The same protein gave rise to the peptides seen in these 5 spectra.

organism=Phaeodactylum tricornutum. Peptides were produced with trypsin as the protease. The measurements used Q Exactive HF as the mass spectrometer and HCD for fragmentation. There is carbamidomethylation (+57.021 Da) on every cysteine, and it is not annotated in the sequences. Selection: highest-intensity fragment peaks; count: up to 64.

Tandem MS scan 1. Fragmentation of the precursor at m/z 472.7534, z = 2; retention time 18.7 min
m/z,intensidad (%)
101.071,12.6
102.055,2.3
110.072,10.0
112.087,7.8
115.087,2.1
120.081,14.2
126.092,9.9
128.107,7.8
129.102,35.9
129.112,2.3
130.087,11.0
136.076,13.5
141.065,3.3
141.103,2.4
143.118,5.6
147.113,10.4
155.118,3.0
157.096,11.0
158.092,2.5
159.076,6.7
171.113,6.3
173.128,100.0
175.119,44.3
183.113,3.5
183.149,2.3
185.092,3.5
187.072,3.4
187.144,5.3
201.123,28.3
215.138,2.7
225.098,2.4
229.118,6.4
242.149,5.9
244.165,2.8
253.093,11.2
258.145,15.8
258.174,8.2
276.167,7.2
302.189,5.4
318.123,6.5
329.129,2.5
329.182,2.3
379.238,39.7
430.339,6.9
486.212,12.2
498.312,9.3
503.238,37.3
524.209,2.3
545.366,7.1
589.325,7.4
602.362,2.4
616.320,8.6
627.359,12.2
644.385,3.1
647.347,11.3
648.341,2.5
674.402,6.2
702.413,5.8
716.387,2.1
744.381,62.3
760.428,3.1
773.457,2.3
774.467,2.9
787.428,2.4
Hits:
  TVGALPACR (confident, 99%)
Fragment ions: 112.09 [imm. R-NH3] | 129.10 [internal VG-CO] | 129.11 [imm. R] | 157.10 [internal VG] | 158.09 [y1-NH3] | 173.13 [a2] | 175.12 [y1] | 183.11 [b2-H2O] | 201.12 [b2] | 242.15 [internal GAL] | 258.15 [b3] | 318.12 [y2-NH3] | 329.13 [internal PAC] | 329.18 [b4] | 486.21 [y4-NH3] | 503.24 [y4] | 616.32 [y5] | 744.38 [y7]

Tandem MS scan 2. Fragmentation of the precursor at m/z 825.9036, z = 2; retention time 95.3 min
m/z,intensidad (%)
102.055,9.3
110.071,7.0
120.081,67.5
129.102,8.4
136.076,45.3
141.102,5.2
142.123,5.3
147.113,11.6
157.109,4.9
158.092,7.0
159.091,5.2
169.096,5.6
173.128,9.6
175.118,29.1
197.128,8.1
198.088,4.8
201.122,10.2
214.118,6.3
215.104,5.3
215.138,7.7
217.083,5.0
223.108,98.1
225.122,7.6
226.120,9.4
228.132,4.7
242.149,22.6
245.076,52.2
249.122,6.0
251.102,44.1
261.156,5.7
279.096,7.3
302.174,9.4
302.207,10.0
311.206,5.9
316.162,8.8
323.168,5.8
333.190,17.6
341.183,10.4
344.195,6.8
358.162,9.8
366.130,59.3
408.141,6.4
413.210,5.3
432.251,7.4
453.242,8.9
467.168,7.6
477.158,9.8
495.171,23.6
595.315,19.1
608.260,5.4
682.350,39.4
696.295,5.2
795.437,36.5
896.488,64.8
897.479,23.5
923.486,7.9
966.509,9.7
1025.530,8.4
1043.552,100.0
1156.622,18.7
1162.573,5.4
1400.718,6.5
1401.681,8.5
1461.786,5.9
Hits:
  SYDEIFTLSYVTGR (confident, 99%)
Fragment ions: 102.06 [imm. E] | 120.08 [imm. F] | 136.08 [imm. Y] | 157.11 [y1-H2O] | 158.09 [y1-NH3] | 173.13 [internal LS-CO] | 175.12 [y1] | 197.13 [internal TL-H2O] | 201.12 [internal LS] | 215.14 [internal TL] | 217.08 [internal DE-CO] | 223.11 [a2] | 245.08 [internal DE] | 249.12 [internal FT] | 251.10 [b2] | 279.10 [internal YD] | 316.16 [y3-NH3] | 333.19 [y3] | 358.16 [internal DEI] | 366.13 [b3] | 408.14 [internal YDE] | 432.25 [y4] | 477.16 [b4-H2O] | 495.17 [b4] | 595.32 [y5] | 608.26 [b5] | 682.35 [y6] | 795.44 [y7] | 896.49 [y8] | 1025.53 [y9-H2O] | 1043.55 [y9] | 1156.62 [y10] | 1400.72 [y12] | 1401.68 [b12-H2O]

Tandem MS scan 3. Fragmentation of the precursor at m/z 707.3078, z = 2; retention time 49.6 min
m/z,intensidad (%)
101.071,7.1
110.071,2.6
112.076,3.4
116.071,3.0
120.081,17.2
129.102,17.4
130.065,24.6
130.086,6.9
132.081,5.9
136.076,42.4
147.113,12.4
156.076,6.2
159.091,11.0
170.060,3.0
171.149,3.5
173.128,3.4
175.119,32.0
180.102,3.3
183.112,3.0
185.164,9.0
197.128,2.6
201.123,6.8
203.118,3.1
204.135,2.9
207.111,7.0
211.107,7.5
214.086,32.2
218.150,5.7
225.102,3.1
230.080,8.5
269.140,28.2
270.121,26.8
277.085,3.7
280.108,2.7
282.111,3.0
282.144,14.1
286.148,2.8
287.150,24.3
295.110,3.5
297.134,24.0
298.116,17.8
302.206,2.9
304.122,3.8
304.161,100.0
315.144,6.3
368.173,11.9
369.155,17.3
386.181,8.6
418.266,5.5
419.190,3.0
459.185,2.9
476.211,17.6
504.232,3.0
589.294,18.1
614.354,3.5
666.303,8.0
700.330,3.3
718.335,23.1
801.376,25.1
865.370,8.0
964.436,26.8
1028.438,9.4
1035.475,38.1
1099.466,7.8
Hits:
  QWAYM[Oxidation]ELGDER (confident, 99%)
Fragment ions: 101.07 [a1] | 136.08 [imm. Y] | 159.09 [imm. W] | 175.12 [y1] | 277.09 [internal M[Oxidation]E] | 286.15 [y2-H2O] | 287.15 [a2] | 297.13 [b2-H2O] | 298.12 [b2-NH3] | 304.16 [y2] | 315.14 [b2] | 368.17 [b3-H2O] | 369.16 [b3-NH3] | 386.18 [b3] | 419.19 [y3] | 459.19 [y4-NH3] | 476.21 [y4] | 589.29 [y5] | 700.33 [y6-H2O] | 718.34 [y6] | 801.38 [y7-CH4SO] | 865.37 [y7] | 964.44 [y8-CH4SO] | 1028.44 [y8] | 1035.48 [y9-CH4SO] | 1099.47 [y9]

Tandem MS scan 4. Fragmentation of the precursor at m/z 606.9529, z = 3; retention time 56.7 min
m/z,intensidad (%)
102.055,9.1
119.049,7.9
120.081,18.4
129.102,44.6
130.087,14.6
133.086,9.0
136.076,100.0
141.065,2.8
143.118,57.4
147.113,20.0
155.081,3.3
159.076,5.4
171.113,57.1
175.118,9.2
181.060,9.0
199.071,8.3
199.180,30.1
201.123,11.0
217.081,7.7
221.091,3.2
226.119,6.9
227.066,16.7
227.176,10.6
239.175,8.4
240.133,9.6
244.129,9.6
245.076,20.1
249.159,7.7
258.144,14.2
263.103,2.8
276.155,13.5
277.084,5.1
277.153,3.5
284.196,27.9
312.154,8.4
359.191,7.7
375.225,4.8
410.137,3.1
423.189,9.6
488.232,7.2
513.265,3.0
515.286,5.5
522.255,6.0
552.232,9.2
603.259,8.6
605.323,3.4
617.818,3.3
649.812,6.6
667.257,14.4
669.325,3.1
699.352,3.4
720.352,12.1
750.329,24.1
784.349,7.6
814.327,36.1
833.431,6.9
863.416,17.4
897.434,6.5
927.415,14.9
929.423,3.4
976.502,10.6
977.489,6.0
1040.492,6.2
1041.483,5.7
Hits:
  EDIYGTDKIDFM[Oxidation]VEK (confident, 99%)
Fragment ions: 102.06 [a1] | 120.08 [imm. F] | 129.10 [y1-H2O] | 130.09 [y1-NH3] | 136.08 [imm. Y] | 147.11 [y1] | 217.08 [a2] | 227.07 [b2-H2O] | 245.08 [b2] | 258.14 [y2-H2O] | 276.16 [y2] | 375.23 [y3] | 410.14 [internal DFM[Oxidation]] | 513.27 [y8^2] | 522.26 [y4] | 605.32 [y5-CH4SO] | 617.82 [y11-CH4SO^2] | 649.81 [y11^2] | 669.33 [y5] | 720.35 [y6-CH4SO] | 784.35 [y6] | 833.43 [y7-CH4SO] | 897.43 [y7]

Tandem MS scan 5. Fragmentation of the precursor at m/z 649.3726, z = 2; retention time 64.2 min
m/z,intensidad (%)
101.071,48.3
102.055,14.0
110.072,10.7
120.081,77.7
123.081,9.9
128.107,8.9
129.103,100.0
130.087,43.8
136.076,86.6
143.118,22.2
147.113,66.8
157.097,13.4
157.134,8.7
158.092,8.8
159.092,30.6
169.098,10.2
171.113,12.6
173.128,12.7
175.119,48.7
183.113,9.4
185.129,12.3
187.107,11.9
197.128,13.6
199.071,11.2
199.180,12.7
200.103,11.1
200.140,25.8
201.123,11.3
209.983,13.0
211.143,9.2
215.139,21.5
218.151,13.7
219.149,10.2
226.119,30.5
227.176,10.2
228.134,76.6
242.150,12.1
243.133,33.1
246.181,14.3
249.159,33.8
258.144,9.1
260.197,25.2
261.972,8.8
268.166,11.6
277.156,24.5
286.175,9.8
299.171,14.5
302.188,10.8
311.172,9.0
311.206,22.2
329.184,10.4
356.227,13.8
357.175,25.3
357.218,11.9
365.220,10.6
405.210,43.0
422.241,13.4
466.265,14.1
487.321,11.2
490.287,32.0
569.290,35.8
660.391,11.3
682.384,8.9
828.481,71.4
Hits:
  GGILEPAGITEIK (confident, 98%)
Fragment ions: 102.06 [imm. E] | 129.10 [y1-H2O] | 130.09 [y1-NH3] | 147.11 [y1] | 200.14 [a3] | 226.12 [internal PAG] | 228.13 [b3] | 242.15 [internal AGI] | 260.20 [y2] | 490.29 [y4] | 569.29 [internal PAGITE] | 660.39 [y6] | 828.48 [y8]

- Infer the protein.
  Acetyl-coa carboxylase (ACC1, B7G7S4).